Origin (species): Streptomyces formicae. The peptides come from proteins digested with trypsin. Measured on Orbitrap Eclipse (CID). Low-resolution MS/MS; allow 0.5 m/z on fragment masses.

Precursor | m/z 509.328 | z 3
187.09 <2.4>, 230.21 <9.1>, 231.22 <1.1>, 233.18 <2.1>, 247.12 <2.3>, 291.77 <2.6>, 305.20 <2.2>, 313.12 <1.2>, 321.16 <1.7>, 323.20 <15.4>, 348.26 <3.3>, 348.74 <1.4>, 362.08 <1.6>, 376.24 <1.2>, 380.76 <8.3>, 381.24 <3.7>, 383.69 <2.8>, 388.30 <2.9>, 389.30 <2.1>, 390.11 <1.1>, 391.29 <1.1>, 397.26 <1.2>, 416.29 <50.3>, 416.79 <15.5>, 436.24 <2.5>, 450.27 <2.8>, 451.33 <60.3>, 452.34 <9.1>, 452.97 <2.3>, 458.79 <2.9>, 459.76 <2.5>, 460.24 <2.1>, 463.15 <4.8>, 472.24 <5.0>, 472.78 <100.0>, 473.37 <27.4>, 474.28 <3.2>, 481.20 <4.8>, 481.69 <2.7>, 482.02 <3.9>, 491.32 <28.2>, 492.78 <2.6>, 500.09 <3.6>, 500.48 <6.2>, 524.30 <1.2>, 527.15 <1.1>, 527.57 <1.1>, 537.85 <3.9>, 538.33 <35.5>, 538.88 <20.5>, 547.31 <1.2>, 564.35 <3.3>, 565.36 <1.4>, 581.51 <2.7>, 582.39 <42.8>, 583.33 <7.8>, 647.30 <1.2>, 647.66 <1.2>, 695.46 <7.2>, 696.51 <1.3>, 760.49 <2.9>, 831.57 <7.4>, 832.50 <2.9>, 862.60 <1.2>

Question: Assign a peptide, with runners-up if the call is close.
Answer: (tmtpro)-ASALLALMK(tmtpro)
Certainty: high
Other possibilities: nothing close

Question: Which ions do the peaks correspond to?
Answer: 380.76 [b5²⁺]; 383.69 [y4²⁺]; 416.29 [b6²⁺]; 451.33 [y1]; 452.34 [y1 M+1]; 472.78 [b7²⁺]; 538.33 [b8²⁺]; 564.35 [y2-H2O]; 565.36 [y2-H2O M+1]; 582.39 [y2]; 583.33 [y2 M+1]; 695.46 [y3]; 696.51 [y3 M+1]; 760.49 [b5]; 831.57 [b6]; 832.50 [b6 M+1]